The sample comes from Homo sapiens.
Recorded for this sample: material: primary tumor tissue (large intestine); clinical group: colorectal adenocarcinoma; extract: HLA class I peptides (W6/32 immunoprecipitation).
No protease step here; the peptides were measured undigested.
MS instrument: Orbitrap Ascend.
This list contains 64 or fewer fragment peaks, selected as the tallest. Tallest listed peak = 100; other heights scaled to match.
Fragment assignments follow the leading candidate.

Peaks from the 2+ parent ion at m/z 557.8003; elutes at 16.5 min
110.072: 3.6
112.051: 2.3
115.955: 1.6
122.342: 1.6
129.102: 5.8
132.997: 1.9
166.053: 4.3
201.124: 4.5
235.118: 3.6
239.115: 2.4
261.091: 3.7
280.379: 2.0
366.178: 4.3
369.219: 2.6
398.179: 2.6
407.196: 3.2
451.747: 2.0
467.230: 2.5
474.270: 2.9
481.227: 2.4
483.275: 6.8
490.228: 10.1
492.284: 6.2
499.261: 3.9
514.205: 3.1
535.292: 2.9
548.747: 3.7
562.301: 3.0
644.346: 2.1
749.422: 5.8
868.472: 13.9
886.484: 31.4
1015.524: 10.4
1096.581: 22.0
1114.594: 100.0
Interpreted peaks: 407.196 [y3 +KEM]; 535.292 [y4 +K]; 749.422 [y6 +TI]; 886.484 [y7 +H]; 1015.524 [y8 +E]; 366.178 [b3 +VEH]; 467.230 [b4 +T]; 483.275 [b8(2+)]; 261.091 [y2-H2O]; 868.472 [y7-H2O]; 499.261 [y8-H2O(2+)]; 562.301 [b5-H2O]; 474.270 [b8-H2O(2+)]; 201.124 [a2]; 1114.594 [precursor]; 110.072 [imm H]
Candidate peptides: {"VEHTIKKEM": "99%"}
Precursor error: +0.7 ppm | Explained intensity: 71% | Source protein: Annexin A6 (ANXA6, P08133) | Observed mass: 1113.586 Da | Residues the ladder does not order: K7-E8